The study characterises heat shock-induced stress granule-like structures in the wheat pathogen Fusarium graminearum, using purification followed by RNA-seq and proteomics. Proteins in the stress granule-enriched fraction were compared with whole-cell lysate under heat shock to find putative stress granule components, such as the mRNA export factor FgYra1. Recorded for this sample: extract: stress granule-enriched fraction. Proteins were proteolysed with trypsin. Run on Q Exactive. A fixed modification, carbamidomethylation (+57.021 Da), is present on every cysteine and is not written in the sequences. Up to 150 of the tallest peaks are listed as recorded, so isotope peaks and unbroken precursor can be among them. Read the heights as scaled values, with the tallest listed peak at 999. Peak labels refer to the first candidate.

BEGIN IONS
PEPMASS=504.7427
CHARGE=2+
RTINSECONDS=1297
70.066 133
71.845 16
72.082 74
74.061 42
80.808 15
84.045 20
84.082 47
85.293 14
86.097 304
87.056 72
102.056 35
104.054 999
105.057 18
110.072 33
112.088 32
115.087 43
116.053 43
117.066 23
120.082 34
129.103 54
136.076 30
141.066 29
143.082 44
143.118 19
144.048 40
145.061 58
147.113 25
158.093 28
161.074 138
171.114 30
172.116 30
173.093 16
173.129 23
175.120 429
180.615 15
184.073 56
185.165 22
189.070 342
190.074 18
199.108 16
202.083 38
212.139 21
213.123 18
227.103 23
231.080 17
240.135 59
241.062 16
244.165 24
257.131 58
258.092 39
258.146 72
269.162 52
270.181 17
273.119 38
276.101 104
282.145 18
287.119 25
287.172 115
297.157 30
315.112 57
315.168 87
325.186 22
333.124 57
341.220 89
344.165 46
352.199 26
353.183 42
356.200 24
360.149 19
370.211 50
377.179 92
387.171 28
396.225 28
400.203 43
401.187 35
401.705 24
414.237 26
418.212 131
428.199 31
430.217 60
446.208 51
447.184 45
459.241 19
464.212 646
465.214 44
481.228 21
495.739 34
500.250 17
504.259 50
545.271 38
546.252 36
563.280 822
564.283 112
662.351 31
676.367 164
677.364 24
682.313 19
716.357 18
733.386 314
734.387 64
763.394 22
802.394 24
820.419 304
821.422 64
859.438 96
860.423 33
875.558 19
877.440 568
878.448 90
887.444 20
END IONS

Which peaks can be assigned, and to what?
72.082: Imm-V, 86.097: Imm-L/I, 104.054: Imm-M, 105.057: Imm-M 13C, 112.088: Imm-R-NH3, 117.066: GS-CO internal, 143.118: GL-CO internal, 145.061: GS internal, 158.093: y1-NH3, 161.074: a2, 171.114: GL internal, 175.120: y1, 184.073: GSG-H2O internal, 189.070: b2, 190.074: b2 13C, 202.083: GSG internal, 240.135: SGL-H2O internal, 258.092: b3-H2O, 258.146: SGL internal, 270.181: GLV internal, 273.119: y2-NH3, 276.101: b3, 282.145: y5^2, 315.112: b4-H2O, 315.168: GSGL internal, 333.124: b4, 360.149: y3-NH3, 377.179: y3, 401.705: y8-H2O^2, 418.212: a5, 428.199: b5-H2O, 430.217: y9-H2O^2, 446.208: b5, 447.184: y4-NH3, 464.212: y4, 465.214: y4 13C, 495.739: p-H2O^2, 546.252: y5-NH3, 563.280: y5, 564.283: y5 13C, 676.367: y6, 677.364: y6 13C, 716.357: y7-NH3, 733.386: y7, 734.387: y7 13C, 820.419: y8, 821.422: y8 13C, 859.438: y9-H2O, 877.440: y9, 878.448: y9 13C

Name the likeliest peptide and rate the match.
MGSGLVSSDR
Confidence: 99%

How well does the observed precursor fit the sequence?
m/z calculated: 504.7426. Resulting error: +0.3 ppm.

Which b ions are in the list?
b2, b3, b4 and b5.

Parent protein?
Beta-lactamase-related domain-containing protein (FUG_LOCUS431334, A0A2H3GHQ5, Gibberella zeae), residues 356 to 365.